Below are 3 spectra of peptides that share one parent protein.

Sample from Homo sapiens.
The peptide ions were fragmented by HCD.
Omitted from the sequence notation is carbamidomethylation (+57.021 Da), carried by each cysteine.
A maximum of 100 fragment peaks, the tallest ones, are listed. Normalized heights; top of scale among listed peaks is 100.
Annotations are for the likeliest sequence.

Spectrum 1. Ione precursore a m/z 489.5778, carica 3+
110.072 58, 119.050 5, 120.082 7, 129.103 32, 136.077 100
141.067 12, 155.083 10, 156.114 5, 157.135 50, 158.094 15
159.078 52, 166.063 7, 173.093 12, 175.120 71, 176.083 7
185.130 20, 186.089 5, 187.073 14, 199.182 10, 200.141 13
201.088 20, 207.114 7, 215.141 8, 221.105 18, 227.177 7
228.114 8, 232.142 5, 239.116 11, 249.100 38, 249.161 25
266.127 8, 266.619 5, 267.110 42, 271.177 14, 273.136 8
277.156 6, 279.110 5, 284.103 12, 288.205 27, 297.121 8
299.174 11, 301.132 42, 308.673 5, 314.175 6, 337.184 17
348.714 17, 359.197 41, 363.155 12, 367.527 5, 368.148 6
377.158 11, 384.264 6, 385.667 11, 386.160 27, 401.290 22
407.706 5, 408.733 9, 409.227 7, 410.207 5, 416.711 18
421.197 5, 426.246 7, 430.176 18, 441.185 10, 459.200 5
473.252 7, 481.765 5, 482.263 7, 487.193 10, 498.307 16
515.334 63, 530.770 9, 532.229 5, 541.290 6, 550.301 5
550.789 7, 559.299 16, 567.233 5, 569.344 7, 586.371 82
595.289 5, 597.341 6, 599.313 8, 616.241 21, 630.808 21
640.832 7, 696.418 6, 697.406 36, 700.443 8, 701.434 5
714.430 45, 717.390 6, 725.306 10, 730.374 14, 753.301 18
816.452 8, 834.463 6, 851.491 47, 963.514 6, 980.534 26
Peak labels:
136.08  imm. Y
586.37  y5
175.12  y1
515.33  y4
110.07  imm. H
159.08  a2
851.49  y7
714.43  y6
301.13  int. YH
267.11  int. HE
249.10  int. HE-H2O
697.41  y6-NH3
288.21  y2
980.53  y8
401.29  y3
616.24  b5
430.18  int. YHE
753.30  b6
498.31  y4-NH3
559.30  y9++
158.09  y1-NH3
271.18  y2-NH3
187.07  b2
377.16  b6++
239.12  int. HE-CO
299.17  int. ANL
725.31  a6
441.19  b7++
487.19  b4
199.18  int. LL-CO
273.14  int. YH-CO
266.13  int. HQ
640.83  y10++
569.34  y5-NH3
426.25  y7++
550.79  y9-NH3++
227.18  int. LL
834.46  y7-NH3
384.26  y3-NH3
368.15  b6-H2O++
963.51  y8-NH3
186.09  int. AN
459.20  a4
550.30  y9-H2O++
532.23  int. HEHQ
567.23  int. YHEH
481.77  y8-H2O++
First choice: DAYHEHQANLLR, probability 99%

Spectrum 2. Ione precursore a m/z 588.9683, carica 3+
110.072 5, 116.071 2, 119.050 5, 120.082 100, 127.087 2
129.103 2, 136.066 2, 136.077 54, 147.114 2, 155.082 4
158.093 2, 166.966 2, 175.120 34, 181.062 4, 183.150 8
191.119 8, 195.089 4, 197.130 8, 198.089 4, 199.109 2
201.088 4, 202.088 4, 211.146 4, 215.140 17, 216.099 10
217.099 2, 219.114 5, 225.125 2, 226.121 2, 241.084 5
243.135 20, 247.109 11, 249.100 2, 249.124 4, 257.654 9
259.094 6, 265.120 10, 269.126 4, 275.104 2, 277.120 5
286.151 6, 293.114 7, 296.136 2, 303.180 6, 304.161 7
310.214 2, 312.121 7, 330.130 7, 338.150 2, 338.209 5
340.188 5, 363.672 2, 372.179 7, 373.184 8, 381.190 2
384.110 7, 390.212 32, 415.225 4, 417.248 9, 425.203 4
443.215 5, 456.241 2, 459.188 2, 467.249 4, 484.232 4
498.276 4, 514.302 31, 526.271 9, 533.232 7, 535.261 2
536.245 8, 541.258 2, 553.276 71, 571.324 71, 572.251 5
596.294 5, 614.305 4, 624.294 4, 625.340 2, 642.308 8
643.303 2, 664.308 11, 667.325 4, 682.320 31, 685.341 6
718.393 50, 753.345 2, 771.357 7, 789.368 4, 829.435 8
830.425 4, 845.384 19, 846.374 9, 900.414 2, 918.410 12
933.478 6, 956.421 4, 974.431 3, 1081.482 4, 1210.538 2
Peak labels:
120.08  imm. F
571.32  y5
718.39  y6
175.12  y1
514.30  y4
243.14  b2
215.14  a2
216.10  int. SQ
257.65  y4++
417.25  y3
183.15  int. PI-CO
829.44  y7-NH3
191.12  int. AF-CO
330.13  int. EEA
372.18  int. LEE
312.12  int. EEA-H2O
304.16  y2
286.15  y2-H2O
685.34  b6
933.48  y8
259.09  int. EE
340.19  int. PIE
338.21  b3-H2O
443.22  int. LEEA
241.08  int. EE-H2O
596.29  b5-H2O
219.11  int. AF
201.09  int. EA
198.09  int. SQ-H2O
211.15  int. PI
467.25  y8++
667.33  b6-H2O
614.31  b5
155.08  int. GP
158.09  y1-NH3
225.13  b2-H2O
127.09  int. GP-CO
First choice: ELLEEAFSQFGPIER, probability 99%

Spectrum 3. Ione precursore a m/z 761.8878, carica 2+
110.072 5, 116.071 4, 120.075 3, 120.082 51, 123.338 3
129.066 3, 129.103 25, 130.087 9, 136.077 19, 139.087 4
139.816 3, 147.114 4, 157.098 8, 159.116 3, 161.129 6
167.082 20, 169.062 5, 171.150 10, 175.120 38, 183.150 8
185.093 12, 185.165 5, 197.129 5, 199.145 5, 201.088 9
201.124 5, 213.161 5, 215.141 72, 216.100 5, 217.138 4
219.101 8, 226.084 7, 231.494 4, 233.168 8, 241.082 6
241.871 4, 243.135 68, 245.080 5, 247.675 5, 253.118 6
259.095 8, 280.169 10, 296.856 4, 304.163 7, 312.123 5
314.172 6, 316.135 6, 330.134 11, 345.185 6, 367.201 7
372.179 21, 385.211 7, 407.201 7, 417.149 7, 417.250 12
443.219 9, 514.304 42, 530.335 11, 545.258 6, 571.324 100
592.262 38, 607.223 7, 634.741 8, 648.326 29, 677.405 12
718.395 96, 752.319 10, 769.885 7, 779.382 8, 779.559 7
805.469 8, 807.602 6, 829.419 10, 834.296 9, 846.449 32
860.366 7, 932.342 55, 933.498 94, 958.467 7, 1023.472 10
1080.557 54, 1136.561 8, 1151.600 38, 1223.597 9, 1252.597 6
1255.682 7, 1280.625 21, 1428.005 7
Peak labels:
571.32  y5
718.40  y6
933.50  y8
215.14  a2
243.14  b2
1080.56  y9
120.08  imm. F
514.30  y4
1151.60  y10
175.12  y1
846.45  y7
372.18  b3
1280.63  y11
417.25  y3
330.13  int. EEA
829.42  y7-NH3
443.22  b4
201.09  int. EA
259.10  int. EE
304.16  y2
241.08  int. EE-H2O
312.12  int. EEA-H2O
216.10  int. SQ
First choice: LEEAFSQFGPIER, probability 99%

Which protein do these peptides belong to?
Splicing factor, proline- and glutamine-rich (SFPQ, P23246).

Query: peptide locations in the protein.
ELLEEAFSQFGPIER (385-399), LEEAFSQFGPIER (387-399), DAYHEHQANLLR (525-536).

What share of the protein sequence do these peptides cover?
27 out of 707 residues (4%).